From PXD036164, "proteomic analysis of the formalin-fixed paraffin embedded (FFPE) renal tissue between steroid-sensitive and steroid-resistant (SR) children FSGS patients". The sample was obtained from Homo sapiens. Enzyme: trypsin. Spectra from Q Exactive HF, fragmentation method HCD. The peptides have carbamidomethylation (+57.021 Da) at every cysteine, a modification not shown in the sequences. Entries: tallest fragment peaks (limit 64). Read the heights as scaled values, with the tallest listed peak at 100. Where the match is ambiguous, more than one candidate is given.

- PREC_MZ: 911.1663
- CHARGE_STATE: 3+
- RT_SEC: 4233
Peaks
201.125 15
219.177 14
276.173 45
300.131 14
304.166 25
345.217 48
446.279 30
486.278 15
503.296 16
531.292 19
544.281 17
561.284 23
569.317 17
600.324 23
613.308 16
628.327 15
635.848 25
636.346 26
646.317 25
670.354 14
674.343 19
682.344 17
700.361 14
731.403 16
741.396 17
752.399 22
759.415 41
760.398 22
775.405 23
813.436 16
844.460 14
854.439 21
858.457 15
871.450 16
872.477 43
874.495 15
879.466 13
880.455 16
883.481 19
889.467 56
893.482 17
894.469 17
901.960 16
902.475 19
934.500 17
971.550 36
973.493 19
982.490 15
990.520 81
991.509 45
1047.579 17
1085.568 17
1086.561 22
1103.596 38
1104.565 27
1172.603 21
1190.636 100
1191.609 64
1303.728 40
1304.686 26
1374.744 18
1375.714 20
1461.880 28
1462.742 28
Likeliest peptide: (fo)-KFGGIDILVNNASAISLTNTLDTPTK
How sure: 50%
Runners-up: K(fo)FGGIDILVNNASAISLTNTLDTPTK, 35%
Measured neutral mass: 2730.477 Da
Ions assigned, assuming the first: internal IS 201.125 | a2 276.173 | internal NNA 300.131 | b2 304.166 | y3 345.217 | b9++ 486.278 | a5 503.296 | b5 531.292 | y5 561.284 | b11++ 600.324 | b12++ 635.848 | b12++ isotope 636.346 | b6 646.317 | b13-H2O++ 670.354 | y14++ 731.403 | b7-H2O 741.396 | b7 759.415 | y7 775.405 | y8-H2O 871.450 | b8 872.477 | y8 889.467 | b9 971.550 | y9-NH3 973.493 | y9 990.520 | y10-H2O 1085.568 | y10-NH3 1086.561 | y10 1103.596 | y11-H2O 1172.603 | y11 1190.636 | y12 1303.728 | y13 1374.744